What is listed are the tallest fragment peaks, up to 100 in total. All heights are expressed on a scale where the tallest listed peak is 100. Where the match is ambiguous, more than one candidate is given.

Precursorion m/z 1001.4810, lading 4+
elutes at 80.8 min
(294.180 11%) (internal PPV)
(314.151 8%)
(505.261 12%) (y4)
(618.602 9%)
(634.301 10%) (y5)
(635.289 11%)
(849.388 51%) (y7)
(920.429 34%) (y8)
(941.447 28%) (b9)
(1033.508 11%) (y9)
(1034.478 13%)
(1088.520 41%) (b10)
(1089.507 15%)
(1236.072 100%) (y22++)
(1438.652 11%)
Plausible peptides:
#1 ELVGDALDQFMISLPPVPQQEEESSTELASQEQETK: 0.90
Theoretical neutral mass: 4001.8940 Da | Error: +0.2 ppm | Share of listed intensity explained: 82% | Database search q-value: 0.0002 | Protein: RNA-binding protein SRO9 (SRO9, P25567) | Organism: Saccharomyces cerevisiae

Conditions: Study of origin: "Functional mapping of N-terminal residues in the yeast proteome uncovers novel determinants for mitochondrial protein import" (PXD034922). The biological material was derived from Saccharomyces cerevisiae. The study tests whether N-terminal acetyltransferases NatA, NatB and NatC bind translating ribosomes that make specific sets of proteins, especially mitochondrial precursors for NatC. Protein A-tagged catalytic subunits (Ard1p, Nat3p, Mak3p) were immunoprecipitated by selective translating ribosome affinity purification, with an untagged strain as control. Co-purified proteins were identified by label-free LC-MS/MS in two independent experiments. Experimental condition: strain: BY4741; material: cells; genotype: ARD1-protein A tagged; treatment: bait Ard1p (NatA); extract: IgG affinity purification of translating ribosomes (sel-TRAP). The digesting enzyme was trypsin. How were the spectra acquired? On Q Exactive, using HCD.